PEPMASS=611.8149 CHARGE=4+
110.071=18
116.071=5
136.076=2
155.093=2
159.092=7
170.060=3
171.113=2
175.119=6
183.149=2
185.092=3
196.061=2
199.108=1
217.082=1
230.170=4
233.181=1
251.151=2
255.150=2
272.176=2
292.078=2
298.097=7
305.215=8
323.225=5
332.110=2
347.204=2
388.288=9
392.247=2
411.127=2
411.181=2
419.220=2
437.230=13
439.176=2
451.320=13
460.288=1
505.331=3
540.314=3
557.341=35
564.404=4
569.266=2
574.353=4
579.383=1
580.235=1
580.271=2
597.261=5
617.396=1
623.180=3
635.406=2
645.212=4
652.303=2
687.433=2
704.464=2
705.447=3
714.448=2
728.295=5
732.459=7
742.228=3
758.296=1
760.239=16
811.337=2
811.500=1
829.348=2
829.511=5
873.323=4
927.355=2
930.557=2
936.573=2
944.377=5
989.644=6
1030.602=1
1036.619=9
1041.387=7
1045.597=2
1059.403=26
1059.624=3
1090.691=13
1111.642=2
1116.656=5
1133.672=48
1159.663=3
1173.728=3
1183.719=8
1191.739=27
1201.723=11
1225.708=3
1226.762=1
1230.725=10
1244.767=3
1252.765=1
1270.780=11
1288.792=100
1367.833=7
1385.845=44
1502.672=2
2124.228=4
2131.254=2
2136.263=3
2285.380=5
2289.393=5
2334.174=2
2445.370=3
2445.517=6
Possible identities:
* WLHC[+57.0215]MTDDPPTTK[+304.2071]PLTAR (0.99)
Chemical formula: C101[13C]7H171N27[15N]2O31S2
Mass error: -0.3 ppm
Share of listed intensity explained: 60%
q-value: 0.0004
Measured neutral mass: 2443.230 Da
Explained peaks: y9 (1288.79), y10 (1385.85), y5 (557.34), y8 (1191.74), b8 (1059.40), immonium H (110.07), b3 (437.23), y7 (1090.69), y9-H2O (1270.78), whole tag (305.22), y10-H2O (1367.83), b8-H2O (1041.39), immonium W (159.09), int. HC[+57.0215] (298.10), int. PTTK[+304.2071] (732.46), y1 (175.12), y6 (989.64), b5 (728.30), b7 (944.38), b4 (597.26), int. PPTTK[+304.2071] (829.51), y8-H2O (1173.73), y5-NH3 (540.31), int. LH (251.15), a2 (272.18), int. PT-CO (171.11), y3 (347.20), b6 (829.35), int. C[+57.0215]M (292.08), a4 (569.27), int. LHC[+57.0215] (411.18), b3-H2O (419.22), b6-H2O (811.34), int. TDD (332.11), int. TTK[+304.2071] (635.41), int. PT (199.11), int. TTK[+304.2071]-H2O (617.40), y4 (460.29), int. TD (217.08)

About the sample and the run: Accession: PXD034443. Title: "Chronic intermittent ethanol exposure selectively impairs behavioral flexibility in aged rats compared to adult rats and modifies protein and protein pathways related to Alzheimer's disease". Derived from Rattus norvegicus. Sample details: material: hippocampus; time: young adult (8 weeks old at start); tmt mix: ethanol gavage and water gavage rats; fraction: 3. Peptides were generated by digestion with trypsin. The spectra were recorded on Q Exactive HF.